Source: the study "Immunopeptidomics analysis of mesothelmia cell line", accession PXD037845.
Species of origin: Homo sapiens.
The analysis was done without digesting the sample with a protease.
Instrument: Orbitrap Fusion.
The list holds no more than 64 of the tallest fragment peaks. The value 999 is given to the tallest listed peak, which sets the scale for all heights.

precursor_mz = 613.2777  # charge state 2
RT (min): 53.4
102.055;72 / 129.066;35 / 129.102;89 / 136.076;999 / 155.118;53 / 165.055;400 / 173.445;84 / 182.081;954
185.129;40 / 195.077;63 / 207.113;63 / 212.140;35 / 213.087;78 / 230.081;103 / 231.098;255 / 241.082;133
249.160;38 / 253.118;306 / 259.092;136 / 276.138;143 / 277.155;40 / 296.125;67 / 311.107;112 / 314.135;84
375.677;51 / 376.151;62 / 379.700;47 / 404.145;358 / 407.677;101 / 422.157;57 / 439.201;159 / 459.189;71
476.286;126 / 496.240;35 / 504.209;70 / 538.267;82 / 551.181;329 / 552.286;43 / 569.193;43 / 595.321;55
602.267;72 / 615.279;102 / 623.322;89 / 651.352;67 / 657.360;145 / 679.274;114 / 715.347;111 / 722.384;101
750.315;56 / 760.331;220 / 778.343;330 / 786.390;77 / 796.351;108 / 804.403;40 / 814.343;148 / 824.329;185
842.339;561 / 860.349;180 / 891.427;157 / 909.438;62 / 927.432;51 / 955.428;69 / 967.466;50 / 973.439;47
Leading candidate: EEYM(+15.99)KYLAY, very high, 99%
Formula: C57H80N10O18S
Calculated monoisotopic mass: 1224.5373 Da
Precursor mass error: +2.9 ppm
Share of listed intensity explained: 63%
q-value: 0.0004
From protein: GDP-fucose protein O-fucosyltransferase 4 (FUT11, Q495W5)
Position in protein: 345-353
Neutral mass: 1224.541 Da
Stretches of unproven order: K5-Y6
Marked peaks: 136.08 imm(Y); 182.08 y(1); 842.34 b(6)-H2O; 404.15 b(3)-H2O; 551.18 b(4)-H2O; 253.12 y(2); 231.10 a(2); 860.35 b(6); 439.20 internal-YM(+15.99)K; 657.36 y(5); 276.14 internal-M(+15.99)K; 259.09 b(2); 241.08 b(2)-H2O; 476.29 internal-KYLA; 679.27 b(5)-H2O; 311.11 internal-YM(+15.99); 796.35 b(6)-CH4SO; 102.06 a(1); 602.27 internal-YM(+15.99)KY; 955.43 b(7)-H2O; 909.44 b(7)-CH4SO; 422.16 b(3); 967.47 y(7); 973.44 b(7); 569.19 b(4); 552.29 internal-M(+15.99)KYL; 804.40 y(6); 277.16 internal-YL; 185.13 internal-LA; 249.16 internal-YL-CO